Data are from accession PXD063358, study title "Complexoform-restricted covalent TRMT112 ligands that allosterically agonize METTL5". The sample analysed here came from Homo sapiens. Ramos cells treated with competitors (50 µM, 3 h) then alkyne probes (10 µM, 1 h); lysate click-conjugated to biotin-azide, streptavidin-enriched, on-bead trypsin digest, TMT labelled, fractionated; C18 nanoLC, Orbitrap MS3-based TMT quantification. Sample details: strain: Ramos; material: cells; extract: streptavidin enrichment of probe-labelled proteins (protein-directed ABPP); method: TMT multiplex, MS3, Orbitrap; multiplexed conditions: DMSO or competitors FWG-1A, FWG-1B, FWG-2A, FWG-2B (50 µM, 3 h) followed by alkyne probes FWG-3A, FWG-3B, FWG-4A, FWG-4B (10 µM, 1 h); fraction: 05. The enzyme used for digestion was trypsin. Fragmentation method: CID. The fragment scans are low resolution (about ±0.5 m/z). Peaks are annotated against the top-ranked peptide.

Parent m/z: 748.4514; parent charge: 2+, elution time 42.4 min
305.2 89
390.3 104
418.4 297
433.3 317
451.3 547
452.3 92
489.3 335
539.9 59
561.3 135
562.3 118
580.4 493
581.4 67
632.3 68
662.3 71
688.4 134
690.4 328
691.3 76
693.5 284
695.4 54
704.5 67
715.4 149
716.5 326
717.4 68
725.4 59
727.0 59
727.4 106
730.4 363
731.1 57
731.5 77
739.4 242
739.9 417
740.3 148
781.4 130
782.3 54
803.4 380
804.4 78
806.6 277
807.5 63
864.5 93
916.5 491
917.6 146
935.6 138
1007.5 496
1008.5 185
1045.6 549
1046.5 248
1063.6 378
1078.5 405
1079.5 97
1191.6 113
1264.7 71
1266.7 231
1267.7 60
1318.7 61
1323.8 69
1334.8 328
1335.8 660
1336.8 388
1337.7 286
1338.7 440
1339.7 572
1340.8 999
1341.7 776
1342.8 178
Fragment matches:
  451.3 y1
  580.4 y2
  693.5 y3
  806.6 y4
  935.6 y5
  1063.6 y6
  433.3 b1
  561.3 b2
  690.4 b3
  803.4 b4
  916.5 b5
  1045.6 b6
  662.3 a3
  739.4 parent-H2O++
  452.3 y1 isotope
  581.4 y2 isotope
  691.3 b3 isotope
  804.4 b4 isotope
  807.5 y4 isotope
  1046.5 b6 isotope
Potential peptides:
- [+304.2071]-QQELIEK[+304.2071]: 35%
- [+304.2071]-QQEILEK[+304.2071]: 30%
- [+304.2071]-QQELLEK[+304.2071]: 30%
The I/L forms fit the peaks equally well.